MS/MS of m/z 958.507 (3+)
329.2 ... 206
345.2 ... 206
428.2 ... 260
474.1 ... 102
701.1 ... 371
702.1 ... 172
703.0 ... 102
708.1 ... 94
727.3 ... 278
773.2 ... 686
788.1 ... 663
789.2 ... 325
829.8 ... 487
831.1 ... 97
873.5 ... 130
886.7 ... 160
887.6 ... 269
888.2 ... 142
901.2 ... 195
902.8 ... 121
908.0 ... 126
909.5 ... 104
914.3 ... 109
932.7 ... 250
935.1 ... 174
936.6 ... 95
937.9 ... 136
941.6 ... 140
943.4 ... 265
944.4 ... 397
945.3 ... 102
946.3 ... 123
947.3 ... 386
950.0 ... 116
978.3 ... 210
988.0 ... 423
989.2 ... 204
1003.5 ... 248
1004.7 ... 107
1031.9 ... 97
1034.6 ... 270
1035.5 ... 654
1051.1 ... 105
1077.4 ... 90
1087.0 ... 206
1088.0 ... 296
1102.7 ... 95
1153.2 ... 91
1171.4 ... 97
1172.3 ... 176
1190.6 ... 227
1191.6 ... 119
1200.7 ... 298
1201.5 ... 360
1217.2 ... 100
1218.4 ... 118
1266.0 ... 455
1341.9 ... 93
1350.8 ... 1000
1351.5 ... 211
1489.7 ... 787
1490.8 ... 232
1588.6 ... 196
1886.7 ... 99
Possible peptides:
  [+229.1629]-ALQQC[+57.0215]ELVQNMIDLSISNLEGLR: very likely
Calculated monoisotopic mass: 2872.4990 Da
Precursor neutral mass: 2872.499 Da
Order not fixed by the main ion series: A1-Q4, C5-Q9, N10-M11, D13-L14, S15-S17, N18-L19, G21-R23
Peak assignments: 773.2 = b(11)(2+), 788.1 = y(14)(2+), 829.8 = b(12)(2+), 701.1 = y(6), 1200.7 = b(19)(2+), 1034.6 = b(16)-H2O(2+), 943.4 = b(14)(2+), 978.3 = b(15)-H2O(2+), 345.2 = y(3), 1087.0 = b(17)(2+), 702.1 = y(6) 13C, 941.6 = b(6)-H2O, 474.1 = y(4), 1102.7 = y(19)(2+)

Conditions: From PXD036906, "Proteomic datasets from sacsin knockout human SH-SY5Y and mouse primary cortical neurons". Taxon: Mus musculus. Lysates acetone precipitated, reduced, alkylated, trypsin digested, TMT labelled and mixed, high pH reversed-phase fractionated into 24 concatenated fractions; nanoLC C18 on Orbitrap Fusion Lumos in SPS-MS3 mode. Enzymatic digestion was performed using trypsin. Fragmented by CID. MS2 resolution: low (0.5 m/z tolerance).